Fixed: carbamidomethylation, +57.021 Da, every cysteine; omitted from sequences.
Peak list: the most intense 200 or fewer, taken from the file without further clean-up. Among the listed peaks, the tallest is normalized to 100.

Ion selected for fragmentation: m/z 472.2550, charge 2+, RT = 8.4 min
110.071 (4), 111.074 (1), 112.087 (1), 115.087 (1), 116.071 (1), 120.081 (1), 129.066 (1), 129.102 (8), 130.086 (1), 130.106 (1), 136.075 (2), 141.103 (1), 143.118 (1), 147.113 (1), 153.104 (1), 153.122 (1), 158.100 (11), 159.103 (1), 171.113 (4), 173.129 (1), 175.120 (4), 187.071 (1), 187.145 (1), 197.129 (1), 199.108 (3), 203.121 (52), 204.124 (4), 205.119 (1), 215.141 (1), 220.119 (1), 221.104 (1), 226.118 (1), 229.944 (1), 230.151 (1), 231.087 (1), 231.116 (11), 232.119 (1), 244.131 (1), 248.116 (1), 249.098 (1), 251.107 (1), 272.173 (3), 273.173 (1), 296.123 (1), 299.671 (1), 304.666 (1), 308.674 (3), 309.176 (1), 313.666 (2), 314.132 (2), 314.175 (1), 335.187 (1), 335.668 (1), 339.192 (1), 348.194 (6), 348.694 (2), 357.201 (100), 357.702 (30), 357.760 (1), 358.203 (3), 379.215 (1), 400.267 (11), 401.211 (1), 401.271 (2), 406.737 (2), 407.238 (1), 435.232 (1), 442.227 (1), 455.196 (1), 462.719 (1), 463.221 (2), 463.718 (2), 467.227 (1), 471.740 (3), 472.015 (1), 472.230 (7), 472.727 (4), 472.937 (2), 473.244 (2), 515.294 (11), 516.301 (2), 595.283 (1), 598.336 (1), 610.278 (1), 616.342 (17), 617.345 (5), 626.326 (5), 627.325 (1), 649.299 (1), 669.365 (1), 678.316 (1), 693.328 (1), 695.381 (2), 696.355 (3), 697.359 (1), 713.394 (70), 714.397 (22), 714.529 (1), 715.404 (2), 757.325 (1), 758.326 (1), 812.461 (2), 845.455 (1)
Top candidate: MVPTDKPR
Probability: 99%
Other possibilities: none close
Modified residues: none; Monoisotopic mass: 942.4957 Da; Precursor error: -0.3 ppm; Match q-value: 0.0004; Protein: Lysosomal protective protein (Ctsa, P16675); Location: 452-459; Organism: Mus musculus; Measured neutral mass: 942.495 Da; Cleavage: one end was not made by the enzyme
Ions assigned:
357.201,y6++
713.394,y6
203.121,a2
357.702,y6++ iso1
714.397,y6 iso1
616.342,y5
231.116,b2
515.294,y4
400.267,y3
348.194,y6-H2O++
617.345,y5 iso1
204.124,a2 iso1
171.113,internal PT-CO
175.120,y1
272.173,y2
199.108,internal PT
358.203,y6++ iso2
308.674,y5++
348.694,y6-H2O++ iso1
516.301,y4 iso1
715.404,y6 iso2
401.271,y3 iso1
406.737,y7++
695.381,y6-H2O
812.461,y7
442.227,internal PTDK
407.238,y7++ iso1
598.336,y5-H2O
232.119,b2 iso1
197.129,internal VP
112.087,R-NH3 immonium
244.131,internal DK
309.176,y5++ iso1
299.671,y5-H2O++

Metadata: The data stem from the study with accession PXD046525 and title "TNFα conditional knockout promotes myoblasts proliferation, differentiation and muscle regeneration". The biological source of the sample is Mus musculus. Recorded for this sample: material: primary myoblasts; genotype: floxed control (Tnf flox); time: 2 days differentiation; extract: cytoplasmic protein fraction. Digested with trypsin. Peptides were fragmented with HCD and the spectra were recorded on Orbitrap Exploris 480.